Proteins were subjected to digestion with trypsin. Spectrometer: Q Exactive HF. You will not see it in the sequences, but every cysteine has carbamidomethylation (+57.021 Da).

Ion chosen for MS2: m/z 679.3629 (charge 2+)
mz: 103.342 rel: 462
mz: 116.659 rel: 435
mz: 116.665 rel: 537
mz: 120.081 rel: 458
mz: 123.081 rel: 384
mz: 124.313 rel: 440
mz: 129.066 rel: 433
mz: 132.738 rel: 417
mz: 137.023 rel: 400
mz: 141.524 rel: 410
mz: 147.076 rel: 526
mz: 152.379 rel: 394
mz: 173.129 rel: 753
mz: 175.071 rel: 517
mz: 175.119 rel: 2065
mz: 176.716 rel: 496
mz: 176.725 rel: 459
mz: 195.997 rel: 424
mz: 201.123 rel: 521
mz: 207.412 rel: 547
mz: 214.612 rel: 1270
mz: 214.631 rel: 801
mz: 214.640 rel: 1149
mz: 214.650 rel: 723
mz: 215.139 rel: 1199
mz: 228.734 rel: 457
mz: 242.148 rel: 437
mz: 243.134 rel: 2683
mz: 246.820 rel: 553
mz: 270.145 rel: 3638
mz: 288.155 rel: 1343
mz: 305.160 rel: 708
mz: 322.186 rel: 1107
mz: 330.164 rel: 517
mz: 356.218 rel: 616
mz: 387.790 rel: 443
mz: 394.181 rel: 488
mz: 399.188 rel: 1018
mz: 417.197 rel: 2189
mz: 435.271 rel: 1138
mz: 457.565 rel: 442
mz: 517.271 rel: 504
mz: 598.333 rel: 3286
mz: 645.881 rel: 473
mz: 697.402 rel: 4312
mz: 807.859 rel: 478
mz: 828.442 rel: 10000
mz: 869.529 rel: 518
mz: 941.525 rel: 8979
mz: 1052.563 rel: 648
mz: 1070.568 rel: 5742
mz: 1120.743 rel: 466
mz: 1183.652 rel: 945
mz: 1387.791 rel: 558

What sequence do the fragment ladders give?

With m/z 679.3629 and charge 2+, the precursor has a neutral mass of 1356.711 Da.

The y series is read from the C-terminus and starts from water plus a proton (19.018):
y1 175.119: +156.101 = R
y2 322.186: +147.067 = F
y3 435.271: +113.085 = L/I
y4 598.333: +163.062 = Y
y5 697.402: +99.069 = V
y6 828.442: +131.040 = M
y7 941.525: +113.083 = L/I
y8 1070.568: +129.043 = E
y9 1183.652: +113.084 = L/I
Between the last y ion and the whole peptide (MH+): 174.07 = possibly S + S

Reading from the N-terminal end, the b series starts at a proton (1.007):
b2 175.071: +174.064 = possibly S + S
b3 288.155: +113.084 = L/I
b4 417.197: +129.042 = E

Combined: <gap 174.064>LELMVYLFR. These steps give only the mass of each gap. Leu and Ile weigh the same, so both are written L.

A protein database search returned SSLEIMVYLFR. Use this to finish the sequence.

SS accounts for the 174.064 gap (calc. 174.064).
The whole peptide comes to 1356.711 Da, against 1356.711 measured.

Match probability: 0.99
Annotation: 175.119 = y1; 322.186 = y2; 435.271 = y3; 598.333 = y4; 697.402 = y5; 828.442 = y6; 941.525 = y7; 1070.568 = y8; 1183.652 = y9; 175.071 = b2; 288.155 = b3; 417.197 = b4; 305.160 = y2-17; 1052.563 = y8-18; 270.145 = b3-18; 399.188 = b4-18; 147.076 = a2; 173.129 = SL-28 internal; 201.123 = SL internal; 215.139 = LE-28 internal; 243.134 = LE internal; 330.164 = SLE internal; 356.218 = LEI internal; 394.181 = MVY internal; 120.081 = imm F